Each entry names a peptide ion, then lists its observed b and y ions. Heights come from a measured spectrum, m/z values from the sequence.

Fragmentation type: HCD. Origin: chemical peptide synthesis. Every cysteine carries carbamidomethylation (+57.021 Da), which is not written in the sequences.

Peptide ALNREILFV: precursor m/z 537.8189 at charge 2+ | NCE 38
* 118.086,23 y1
* 185.128,5 b2
* 265.155,49 y2
* 292.661,3 b5^2
* 349.203,2 b6^2
* 455.272,15 b4
* 584.315,62 b5
* 697.399,92 b6
* 810.483,100 b7
* 890.509,12 y7
* 957.552,17 b8

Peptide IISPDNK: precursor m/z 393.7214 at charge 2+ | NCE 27
* 147.113,2 y1
* 227.175,20 b2
* 237.121,2 y4^2
* 261.156,24 y2
* 280.637,2 y5^2
* 314.207,2 b3
* 376.183,9 y3
* 473.235,23 y4
* 560.267,100 y5
* 673.352,19 y6

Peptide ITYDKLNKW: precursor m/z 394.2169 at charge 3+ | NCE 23
* 205.097,6 y1
* 215.139,8 b2
* 333.192,1 y2
* 344.711,2 y5^2
* 402.224,4 y6^2
* 447.235,2 y3
* 483.756,54 y7^2
* 534.280,100 y8^2
* 560.319,3 y4
* 621.324,1 b5
* 688.414,3 y5
* 803.441,7 y6

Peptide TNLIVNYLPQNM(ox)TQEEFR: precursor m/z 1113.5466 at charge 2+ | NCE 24
* 175.119,2 y1
* 216.098,7 b2
* 322.187,3 y2
* 329.182,24 b3
* 442.266,17 b4
* 451.230,3 y3
* 541.334,9 b5
* 580.273,3 y4
* 648.288,4 y10^2
* 655.377,5 b6
* 704.830,2 y11^2
* 708.331,2 y5
* 809.379,3 y6
* 818.441,18 b7
* 892.917,2 y14^2
* 931.525,17 b8
* 956.414,2 y7
* 1070.457,4 y8
* 1198.516,2 y9
* 1295.568,100 y10
* 1408.653,19 y11
* 1571.716,7 y12
* 1685.759,12 y13
* 1784.827,7 y14

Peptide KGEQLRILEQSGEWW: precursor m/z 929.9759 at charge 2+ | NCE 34
* 186.124,9 b2
* 205.097,46 y1
* 315.166,14 b3
* 391.176,88 y2
* 413.251,2 b7^2
* 443.225,4 b4
* 469.793,9 b8^2
* 534.314,23 b9^2
* 556.309,8 b5
* 598.343,39 b10^2
* 641.859,24 b11^2
* 670.370,44 b12^2
* 712.410,50 b6
* 734.891,100 b13^2
* 792.331,3 y6
* 825.494,17 b7
* 827.931,22 b14^2
* 938.578,41 b8
* 1067.621,72 b9
* 1195.679,30 b10
* 1282.711,9 b11
* 1303.643,7 y10
* 1339.733,18 b12
* 1416.727,5 y11
* 1468.775,43 b13

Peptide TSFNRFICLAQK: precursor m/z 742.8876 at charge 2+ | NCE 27
* 147.113,34 y1
* 189.087,5 b2
* 275.171,36 y2
* 346.208,35 y3
* 433.730,2 b7^2
* 459.293,12 y4
* 513.745,32 b8^2
* 570.287,15 b9^2
* 575.313,3 y9^2
* 605.805,11 b10^2
* 606.299,12 b5
* 619.323,28 y5
* 648.848,10 y10^2
* 669.835,6 b11^2
* 692.364,7 y11^2
* 732.407,6 y6
* 753.368,10 b6
* 866.452,42 b7
* 879.476,6 y7
* 1026.483,29 b8
* 1035.577,2 y8
* 1139.567,42 b9
* 1149.620,2 y9
* 1210.604,100 b10
* 1296.688,3 y10
* 1338.662,44 b11